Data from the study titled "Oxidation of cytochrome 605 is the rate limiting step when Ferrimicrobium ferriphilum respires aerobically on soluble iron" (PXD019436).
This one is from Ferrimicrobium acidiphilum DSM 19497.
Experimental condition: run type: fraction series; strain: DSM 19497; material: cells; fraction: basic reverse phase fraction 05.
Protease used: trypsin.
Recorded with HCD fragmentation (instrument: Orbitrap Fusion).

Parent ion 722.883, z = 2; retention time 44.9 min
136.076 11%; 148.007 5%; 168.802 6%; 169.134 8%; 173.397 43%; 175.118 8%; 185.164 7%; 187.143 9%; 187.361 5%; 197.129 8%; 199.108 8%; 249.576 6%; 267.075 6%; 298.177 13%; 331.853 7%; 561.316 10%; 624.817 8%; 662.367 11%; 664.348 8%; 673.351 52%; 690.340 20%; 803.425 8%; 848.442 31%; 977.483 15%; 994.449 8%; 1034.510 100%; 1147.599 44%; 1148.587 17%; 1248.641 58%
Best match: VPTIGEWTSWLR
Conf.: 99%
Theoretical neutral mass: 1443.7510 Da | Bonds covered: 9 of 11 | From protein: Diaminopimelate decarboxylase (lysA, A0A0D8FWR6) | Residues: 254-265 | Measured neutral mass: 1443.751 Da
Marked peaks: 175.118 (y_1) | 561.316 (y_4) | 662.367 (y_5) | 848.442 (y_6) | 977.483 (y_7) | 1034.510 (y_8) | 1147.599 (y_9) | 1248.641 (y_10) | 624.817 (y_10++) | 673.351 (y_11++) | 197.129 (b_2) | 298.177 (b_3) | 664.348 (y_11-H2O++) | 169.134 (a_2) | 199.108 (int(PT))